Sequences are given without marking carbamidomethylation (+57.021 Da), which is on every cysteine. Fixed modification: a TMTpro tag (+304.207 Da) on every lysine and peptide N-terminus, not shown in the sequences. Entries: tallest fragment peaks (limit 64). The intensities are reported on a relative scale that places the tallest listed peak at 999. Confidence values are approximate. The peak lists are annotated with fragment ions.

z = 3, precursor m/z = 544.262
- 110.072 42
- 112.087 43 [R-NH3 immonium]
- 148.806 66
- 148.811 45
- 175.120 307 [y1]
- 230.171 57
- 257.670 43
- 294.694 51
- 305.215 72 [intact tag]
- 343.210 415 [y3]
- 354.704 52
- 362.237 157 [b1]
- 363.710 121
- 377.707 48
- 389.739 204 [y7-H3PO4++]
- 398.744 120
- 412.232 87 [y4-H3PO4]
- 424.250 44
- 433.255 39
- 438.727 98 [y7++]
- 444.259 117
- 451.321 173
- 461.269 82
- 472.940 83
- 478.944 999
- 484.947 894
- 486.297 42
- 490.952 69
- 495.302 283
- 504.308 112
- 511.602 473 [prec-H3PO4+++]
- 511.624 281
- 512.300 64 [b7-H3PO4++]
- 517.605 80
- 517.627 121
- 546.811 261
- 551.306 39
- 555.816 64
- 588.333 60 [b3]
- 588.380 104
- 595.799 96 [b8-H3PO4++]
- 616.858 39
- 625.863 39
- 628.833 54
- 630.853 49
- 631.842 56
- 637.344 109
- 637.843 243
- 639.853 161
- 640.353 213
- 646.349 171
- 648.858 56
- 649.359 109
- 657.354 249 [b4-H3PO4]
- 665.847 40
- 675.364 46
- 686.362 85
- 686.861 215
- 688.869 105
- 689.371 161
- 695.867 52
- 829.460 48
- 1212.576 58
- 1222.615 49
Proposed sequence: GPES(ph)PLRS(ph)PAR (99%)
Matched intensity: 26%; Bonds covered: 5 of 10; Precursor neutral mass: 1629.764 Da; Residues the ladder does not order: P2-E3, P5-S8, P9-A10

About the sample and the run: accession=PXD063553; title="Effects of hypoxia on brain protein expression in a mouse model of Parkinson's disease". The origin of the sample is Mus musculus. Sample details: strain: C57BL/6J; material: substantia nigra; extract: phosphopeptide enrichment (Fe-NTA); method: TMTpro multiplex, Orbitrap LC-MS/MS; mixed conditions: alpha-synuclein monomer or preformed fibril injection, normoxia (21% oxygen) or hypoxia (11% oxygen). Protease for the digest: trypsin. Fragmentation by HCD.